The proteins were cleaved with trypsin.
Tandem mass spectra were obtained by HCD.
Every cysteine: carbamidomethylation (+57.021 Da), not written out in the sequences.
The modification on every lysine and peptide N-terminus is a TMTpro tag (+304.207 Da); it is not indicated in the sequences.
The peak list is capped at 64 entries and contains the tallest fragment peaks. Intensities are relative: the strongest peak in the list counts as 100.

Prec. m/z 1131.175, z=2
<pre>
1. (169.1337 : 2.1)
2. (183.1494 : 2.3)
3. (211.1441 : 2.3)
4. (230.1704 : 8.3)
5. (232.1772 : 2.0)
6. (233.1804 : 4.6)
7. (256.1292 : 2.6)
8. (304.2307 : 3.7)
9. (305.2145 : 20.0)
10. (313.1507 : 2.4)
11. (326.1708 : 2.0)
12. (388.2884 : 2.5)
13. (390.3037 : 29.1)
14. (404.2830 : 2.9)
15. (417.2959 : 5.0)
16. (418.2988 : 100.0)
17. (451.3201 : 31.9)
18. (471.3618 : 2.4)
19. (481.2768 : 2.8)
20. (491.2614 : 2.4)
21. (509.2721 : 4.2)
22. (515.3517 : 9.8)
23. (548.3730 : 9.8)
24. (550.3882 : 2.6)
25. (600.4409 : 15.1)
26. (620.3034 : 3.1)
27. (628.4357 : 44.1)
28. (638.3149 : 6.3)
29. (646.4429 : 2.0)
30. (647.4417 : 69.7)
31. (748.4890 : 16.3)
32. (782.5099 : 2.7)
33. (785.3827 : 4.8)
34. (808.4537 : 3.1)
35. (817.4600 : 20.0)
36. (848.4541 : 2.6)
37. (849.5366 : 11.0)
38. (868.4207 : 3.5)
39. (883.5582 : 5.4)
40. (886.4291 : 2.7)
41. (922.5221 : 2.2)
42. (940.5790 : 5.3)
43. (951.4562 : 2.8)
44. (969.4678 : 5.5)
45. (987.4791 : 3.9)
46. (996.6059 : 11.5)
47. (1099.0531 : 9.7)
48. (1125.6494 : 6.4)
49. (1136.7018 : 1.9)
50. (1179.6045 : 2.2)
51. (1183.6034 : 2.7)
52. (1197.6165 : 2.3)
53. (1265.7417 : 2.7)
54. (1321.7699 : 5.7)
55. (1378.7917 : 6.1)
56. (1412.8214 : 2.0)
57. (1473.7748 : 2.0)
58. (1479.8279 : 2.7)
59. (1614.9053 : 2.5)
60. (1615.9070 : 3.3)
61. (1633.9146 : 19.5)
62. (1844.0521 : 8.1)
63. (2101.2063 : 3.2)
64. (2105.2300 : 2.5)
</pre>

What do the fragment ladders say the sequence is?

The precursor at m/z 1131.175 with charge 2+ has a neutral mass of 2260.335 Da.

y ladder, read from the C-terminal end, beginning with water plus a proton (19.018):
y1 451.3201: +432.3023 = K(+304.21)
y2 550.3882: +99.0681 = V
y3 647.4417: +97.0535 = P
y4 748.4890: +101.0473 = T
y5 849.5366: +101.0476 = T
y6 996.6059: +147.0693 = F
y7 1125.6494: +129.0435 = E
y9 1321.7699: +196.1205 = a gap consistent with P + V
y10 1378.7917: +57.0218 = G
y11 1479.8279: +101.0362 = T
y13 1633.9146: +154.0867 = a gap consistent with G + P
y15 1844.0521: +210.1375 = a gap consistent with L/I + P
From the end of the y ladder to the whole peptide (MH+): 417.29 = L/I with the terminal +304.21

With a proton (1.007) as the starting point, the b ladder from the N-terminus reads:
b1 418.2988: +417.2915 = L/I with the terminal +304.21
b2 515.3517: +97.0529 = P
b3 628.4357: +113.0840 = L/I
b5 782.5099: +154.0742 = a gap consistent with G + P
b6 883.5582: +101.0483 = T
b7 940.5790: +57.0208 = G
b9 1136.7018: +196.1228 = a gap consistent with P + V
b10 1265.7417: +129.0399 = E
b11 1412.8214: +147.0797 = F
b13 1614.9053: +202.0839 = a gap consistent with A + M, or T + T
From the final b ion to the full peptide (MH+, water subtracted): 628.43 = a gap, not read here

Result: LPL[gap 154.0742]TG[gap 196.1228]EFTTPVK, incomplete where a mass is shown. Leu and Ile weigh the same, so both are written L.

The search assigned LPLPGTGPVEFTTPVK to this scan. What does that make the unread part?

- PG: calculated 154.074, observed 154.0742
- PV: calculated 196.121, observed 196.1228
Its calculated mass is 2260.333 Da, and the precursor gives 2260.335.

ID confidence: secure, 99%
Fragment matches: 183.1494 -> internal PL-CO | 211.1441 -> internal PL | 256.1292 -> internal PGT | 305.2145 -> cleaved tag | 313.1507 -> internal PGTG | 326.1708 -> internal PVE | 390.3037 -> a1 | 418.2988 -> b1 | 451.3201 -> y1 | 509.2721 -> internal PGTGPV | 515.3517 -> b2 | 550.3882 -> y2 | 600.4409 -> a3 | 628.4357 -> b3 | 647.4417 -> y3 | 748.4890 -> y4 | 782.5099 -> b5 | 808.4537 -> y13-H2O^2 | 817.4600 -> y13^2 | 849.5366 -> y5 | 883.5582 -> b6 | 922.5221 -> y15^2 | 940.5790 -> b7 | 996.6059 -> y6 | 1125.6494 -> y7 | 1136.7018 -> b9 | 1265.7417 -> b10 | 1321.7699 -> y9 | 1378.7917 -> y10 | 1412.8214 -> b11 | 1479.8279 -> y11 | 1614.9053 -> b13 | 1615.9070 -> y13-H2O | 1633.9146 -> y13 | 1844.0521 -> y15